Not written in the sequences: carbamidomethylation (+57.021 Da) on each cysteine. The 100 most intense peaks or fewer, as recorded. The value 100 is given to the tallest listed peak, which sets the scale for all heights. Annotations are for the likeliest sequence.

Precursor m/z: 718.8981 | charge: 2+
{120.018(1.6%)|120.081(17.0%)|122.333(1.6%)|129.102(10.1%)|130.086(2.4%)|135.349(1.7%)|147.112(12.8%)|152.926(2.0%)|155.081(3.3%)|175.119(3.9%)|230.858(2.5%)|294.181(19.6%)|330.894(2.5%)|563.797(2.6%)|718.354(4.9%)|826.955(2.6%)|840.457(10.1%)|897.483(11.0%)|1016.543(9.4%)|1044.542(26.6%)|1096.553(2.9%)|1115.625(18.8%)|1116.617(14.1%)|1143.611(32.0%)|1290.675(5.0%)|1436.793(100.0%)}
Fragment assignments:
ion	m/z
imm(F)	120.081
y1-18	129.102
y1-17	130.086
y1	147.112
y2	294.181
b11-17^2+	563.797
b8	840.457
b9	897.483
b10	1044.542
a11	1115.625
b11	1143.611
b12	1290.675
prec	1436.793
ID: GRLGVLEDGFVFK
Probability: 0.90
Not ruled out: none
Mods: none; Molecular formula: C67H105N17O18; Mass error: -0.5 ppm; Residues the ladder does not order: G1-D8

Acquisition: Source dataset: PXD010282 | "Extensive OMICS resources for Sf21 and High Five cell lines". Species listed for the study: Spodoptera frugiperda and Trichoplusia ni. Sample details: strain: High Five; material: cells; extract: tryptic peptides, high pH reversed-phase prefractionated; method: MaxQuant Andromeda peak list, HCD FTMS. Peptides were produced with trypsin as the protease. The peak lists were processed by MaxQuant, which moves fragments of known charge to their 1+ m/z.